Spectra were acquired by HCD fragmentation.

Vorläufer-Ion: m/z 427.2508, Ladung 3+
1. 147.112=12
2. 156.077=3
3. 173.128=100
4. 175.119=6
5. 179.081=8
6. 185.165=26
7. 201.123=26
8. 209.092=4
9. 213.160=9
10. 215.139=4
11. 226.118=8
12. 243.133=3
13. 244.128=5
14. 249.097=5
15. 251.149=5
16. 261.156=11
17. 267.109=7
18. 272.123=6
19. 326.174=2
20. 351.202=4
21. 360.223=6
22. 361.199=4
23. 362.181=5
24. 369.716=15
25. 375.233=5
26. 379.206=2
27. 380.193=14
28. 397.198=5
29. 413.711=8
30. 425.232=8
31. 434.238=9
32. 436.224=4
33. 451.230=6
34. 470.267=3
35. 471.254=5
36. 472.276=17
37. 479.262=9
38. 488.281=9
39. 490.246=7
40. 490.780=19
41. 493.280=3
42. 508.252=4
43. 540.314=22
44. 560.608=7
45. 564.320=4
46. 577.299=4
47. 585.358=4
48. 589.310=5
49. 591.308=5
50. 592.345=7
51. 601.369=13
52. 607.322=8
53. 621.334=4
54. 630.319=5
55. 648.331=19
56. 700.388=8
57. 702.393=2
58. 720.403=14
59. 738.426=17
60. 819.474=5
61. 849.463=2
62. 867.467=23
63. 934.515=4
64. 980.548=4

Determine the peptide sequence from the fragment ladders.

Precursor m/z 427.2508, charge 3+, neutral mass 1278.731 Da.

Starting from water plus a proton (19.018), the y series reads from the C-terminus:
y1 147.112: +128.094 = K
y2 261.156: +114.044 = N
y3 360.223: +99.067 = V
y4 488.281: +128.058 = Q
y5 601.369: +113.088 = L/I
y6 738.426: +137.057 = H
y7 867.467: +129.041 = E
y8 980.548: +113.081 = L/I
From the last y ion up to MH+: 299.19 = a gap (residues unknown)

From these steps alone: [299.19 Da]LEHLQVNK. Mass does not tell L from I, so L stands for either.

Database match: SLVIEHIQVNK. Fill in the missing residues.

299.19: SLV, 299.185 by calculation
Whole peptide: calculated 1278.730 Da, measured 1278.731.

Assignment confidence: 99%
Labelled peaks:
- y1, 147.112
- a2, 173.128
- int(LV-CO), 185.165
- b2, 201.123
- int(LV), 213.160
- int(IE-CO), 215.139
- int(IE), 243.133
- y2-NH3, 244.128
- int(EH-H2O), 249.097
- int(HI), 251.149
- y2, 261.156
- int(EH), 267.109
- y3, 360.223
- y6-NH3²⁺, 361.199
- int(IEH-H2O), 362.181
- y6²⁺, 369.716
- int(HIQ), 379.206
- int(IEH), 380.193
- y7-H2O²⁺, 425.232
- y7²⁺, 434.238
- y4-NH3, 471.254
- int(VIEH), 479.262
- y4, 488.281
- y8²⁺, 490.780
- int(IEHI), 493.280
- int(EHIQ), 508.252
- y9²⁺, 540.314
- y5, 601.369
- y6, 738.426
- y7-H2O, 849.463
- y7, 867.467
- y8, 980.548